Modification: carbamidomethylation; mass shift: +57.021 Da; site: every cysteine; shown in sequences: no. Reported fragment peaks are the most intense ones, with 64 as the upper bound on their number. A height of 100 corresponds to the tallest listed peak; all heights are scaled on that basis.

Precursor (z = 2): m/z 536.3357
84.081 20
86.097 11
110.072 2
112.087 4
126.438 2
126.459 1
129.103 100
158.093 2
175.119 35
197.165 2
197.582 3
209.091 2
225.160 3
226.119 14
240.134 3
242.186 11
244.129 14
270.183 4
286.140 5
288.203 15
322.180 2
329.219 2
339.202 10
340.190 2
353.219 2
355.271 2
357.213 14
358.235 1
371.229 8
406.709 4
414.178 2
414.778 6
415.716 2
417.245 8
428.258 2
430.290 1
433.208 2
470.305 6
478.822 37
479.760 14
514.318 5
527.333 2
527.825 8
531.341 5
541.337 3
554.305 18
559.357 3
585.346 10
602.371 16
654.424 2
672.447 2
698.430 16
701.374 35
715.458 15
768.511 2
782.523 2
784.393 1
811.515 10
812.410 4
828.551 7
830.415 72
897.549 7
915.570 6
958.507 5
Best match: DKLIATVRR (prob. 99%)
Monoisotopic mass: 1070.6560 Da
Backbone bonds with an ion: 8 of 8
From protein: MSC1 protein (SMACR_07332, A0A8S8ZCX6)
Residues the ladder does not order: none
Annotation:
| m/z | ion |
|---|---|
| 84.081 | Imm-K-NH3 |
| 86.097 | Imm-L/I |
| 112.087 | Imm-R-NH3 |
| 158.093 | y1-NH3+ |
| 175.119 | y1+ |
| 226.119 | b2-H2O+ |
| 244.129 | b2+ |
| 329.219 | a3+ |
| 339.202 | b3-H2O+ |
| 340.190 | b3-NH3+ |
| 355.271 | int(KLI) |
| 357.213 | b3+ |
| 358.235 | y6++ |
| 371.229 | b7++ |
| 414.778 | y7++ |
| 430.290 | y3+ |
| 470.305 | b4+ |
| 478.822 | y8++ |
| 514.318 | y4-NH3+ |
| 527.333 | prec-H2O++ |
| 527.825 | prec-NH3++ |
| 531.341 | y4+ |
| 541.337 | b5+ |
| 585.346 | y5-NH3+ |
| 602.371 | y5+ |
| 698.430 | y6-NH3+ |
| 715.458 | y6+ |
| 811.515 | y7-NH3+ |
| 828.551 | y7+ |
| 897.549 | b8+ |
Likely interfering peptide: LKEFHELR, charge 2, m/z 536.30; its peaks: b2+ 242.186, y2+ 288.203, y3+ 417.245, y4+ 554.305, y5+ 701.374, y6+ 830.415, y7+ 958.507

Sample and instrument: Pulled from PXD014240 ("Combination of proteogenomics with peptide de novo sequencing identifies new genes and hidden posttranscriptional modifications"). Sample organism: Sordaria macrospora. Experimental condition: strain: R19027 (wild type); genotype: wild type; genome: PRJNA391581; material: mycelium; time: 7 days; medium: BMM liquid medium; method: trypsin digestion, pH 8. Cleavage enzyme: trypsin.